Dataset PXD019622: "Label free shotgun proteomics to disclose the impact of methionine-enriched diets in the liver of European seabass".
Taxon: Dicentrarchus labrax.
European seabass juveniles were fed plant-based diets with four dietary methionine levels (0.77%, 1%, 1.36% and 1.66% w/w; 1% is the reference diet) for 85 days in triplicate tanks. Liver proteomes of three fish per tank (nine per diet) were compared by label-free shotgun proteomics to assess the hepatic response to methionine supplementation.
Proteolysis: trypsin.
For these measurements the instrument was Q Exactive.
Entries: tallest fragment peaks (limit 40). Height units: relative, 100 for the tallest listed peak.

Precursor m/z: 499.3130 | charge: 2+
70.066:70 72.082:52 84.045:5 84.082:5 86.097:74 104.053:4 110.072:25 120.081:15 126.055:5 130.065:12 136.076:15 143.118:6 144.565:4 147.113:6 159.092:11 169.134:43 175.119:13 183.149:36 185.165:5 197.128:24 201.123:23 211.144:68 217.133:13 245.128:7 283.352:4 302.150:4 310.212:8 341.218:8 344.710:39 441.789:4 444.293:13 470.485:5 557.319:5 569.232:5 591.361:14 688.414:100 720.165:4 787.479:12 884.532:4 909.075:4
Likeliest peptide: LPVPFGLVR [secure, 99%]
Formula: C49H80N12O10 | Error: -0.6 ppm | Share of listed intensity explained: 79% | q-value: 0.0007 | Protein match: NADPH:adrenodoxin oxidoreductase, mitochondrial (fdxr, A0A8C4DV11) | Stretches of unproven order: G6-V8
Fragment ions:
y6: 688.414
immonium L/I: 86.097
immonium P: 70.066
b2: 211.144
immonium V: 72.082
int. PV-CO: 169.134
y6^2: 344.710
a2: 183.149
int. PV: 197.128
immonium F: 120.081
y5: 591.361
y4: 444.293
int. PF-CO: 217.133
y1: 175.119
y7: 787.479
b3: 310.212
int. PF: 245.128
y8: 884.532
int. PFG: 302.150